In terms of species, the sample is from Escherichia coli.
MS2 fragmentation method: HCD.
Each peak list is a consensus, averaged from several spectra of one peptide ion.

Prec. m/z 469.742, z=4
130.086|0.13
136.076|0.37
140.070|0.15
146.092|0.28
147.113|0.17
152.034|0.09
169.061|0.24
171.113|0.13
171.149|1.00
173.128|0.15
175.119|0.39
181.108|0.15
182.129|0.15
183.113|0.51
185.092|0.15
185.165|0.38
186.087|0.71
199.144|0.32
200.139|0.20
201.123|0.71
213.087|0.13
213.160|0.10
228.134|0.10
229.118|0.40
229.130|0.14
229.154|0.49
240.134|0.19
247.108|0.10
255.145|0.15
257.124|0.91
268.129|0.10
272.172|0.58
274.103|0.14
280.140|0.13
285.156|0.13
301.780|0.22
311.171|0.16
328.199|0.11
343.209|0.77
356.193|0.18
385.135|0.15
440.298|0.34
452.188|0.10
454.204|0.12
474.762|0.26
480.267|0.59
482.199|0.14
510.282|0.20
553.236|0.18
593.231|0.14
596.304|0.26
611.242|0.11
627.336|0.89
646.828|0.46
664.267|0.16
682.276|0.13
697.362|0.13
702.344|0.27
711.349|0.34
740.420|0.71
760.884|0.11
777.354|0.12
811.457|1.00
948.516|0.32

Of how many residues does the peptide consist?
Peptide length = 18 residues.

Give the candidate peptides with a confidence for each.
#1 AGQVVETGDAHAIFHAPR (0.99)

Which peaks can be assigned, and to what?
int. VV-CO 171.149, y1 175.119, int. GQ 186.087, int. VV 199.144, int. QV-CO 200.139, int. VE-CO 201.123, int. QV 228.134, int. VE 229.118, a3 229.130, y2-NH3 255.145, b3 257.124, y2 272.172, int. TGD 274.103, int. AHA 280.140, int. GQV 285.156, a4 328.199, y3 343.209, b4 356.193, y8 2+ 474.762, y4 480.267, y9 2+ 510.282, y11 2+ 596.304, y5 627.336, y12 2+ 646.828, y13-H2O 2+ 702.344, y13 2+ 711.349, y6 740.420, y14 2+ 760.884, y7 811.457, y8 948.516

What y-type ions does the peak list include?
y1, y2, y3, y4, y5, y6, y7, y8, y9, y11, y12, y13 and y14.

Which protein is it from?
Dipeptide transport ATP-binding protein DppD (dppD, P0AAG0), residues 229 to 246.